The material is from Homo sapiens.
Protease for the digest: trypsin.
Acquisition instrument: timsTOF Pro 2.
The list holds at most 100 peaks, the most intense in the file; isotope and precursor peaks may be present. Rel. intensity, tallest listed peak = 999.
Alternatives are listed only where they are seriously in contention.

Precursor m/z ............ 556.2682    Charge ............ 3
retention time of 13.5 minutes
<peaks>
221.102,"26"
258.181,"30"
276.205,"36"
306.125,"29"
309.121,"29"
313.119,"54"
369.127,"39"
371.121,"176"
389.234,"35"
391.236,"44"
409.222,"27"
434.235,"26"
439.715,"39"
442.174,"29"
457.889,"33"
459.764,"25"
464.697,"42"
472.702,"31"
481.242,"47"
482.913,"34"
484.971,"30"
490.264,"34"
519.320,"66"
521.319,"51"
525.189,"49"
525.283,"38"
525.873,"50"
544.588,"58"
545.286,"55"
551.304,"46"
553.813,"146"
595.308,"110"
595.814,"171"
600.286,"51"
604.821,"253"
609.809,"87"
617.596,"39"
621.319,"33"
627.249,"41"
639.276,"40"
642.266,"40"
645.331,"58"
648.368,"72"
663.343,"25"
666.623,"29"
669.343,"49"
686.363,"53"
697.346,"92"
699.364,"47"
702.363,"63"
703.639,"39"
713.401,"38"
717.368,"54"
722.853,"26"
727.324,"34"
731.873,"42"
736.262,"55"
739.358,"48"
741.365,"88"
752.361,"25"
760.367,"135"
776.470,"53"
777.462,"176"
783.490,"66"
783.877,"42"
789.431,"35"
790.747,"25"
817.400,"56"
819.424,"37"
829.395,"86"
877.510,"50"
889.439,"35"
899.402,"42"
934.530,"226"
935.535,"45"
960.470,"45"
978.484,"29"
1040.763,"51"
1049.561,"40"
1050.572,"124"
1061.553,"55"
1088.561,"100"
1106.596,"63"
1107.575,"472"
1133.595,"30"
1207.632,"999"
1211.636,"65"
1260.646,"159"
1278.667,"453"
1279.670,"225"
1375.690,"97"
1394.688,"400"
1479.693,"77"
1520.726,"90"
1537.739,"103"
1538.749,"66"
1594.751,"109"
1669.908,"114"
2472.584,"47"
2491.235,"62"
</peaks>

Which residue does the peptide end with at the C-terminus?
Lysine, K.

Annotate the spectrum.
371.121 [b4-H2O], 391.236 [y3], 519.320 [y4], 525.283 [y9++], 545.286 [y10-NH3++], 595.308 [y11-H2O++], 595.814 [y11-NH3++], 648.368 [y5], 697.346 [y13++], 731.873 [y14-H2O++], 760.367 [y15-H2O++], 776.470 [y6], 877.510 [y7], 934.530 [y8], 935.535 [y8 iso1], 1049.561 [y9], 1088.561 [y10-H2O], 1106.596 [y10], 1207.632 [y11], 1260.646 [y12-H2O], 1278.667 [y12], 1279.670 [y12 iso1], 1375.690 [y13-H2O], 1520.726 [y15-NH3], 1537.739 [y15], 1538.749 [y15 iso1]

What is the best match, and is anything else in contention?
- EGSDATGDGTKEKPFK | 0.99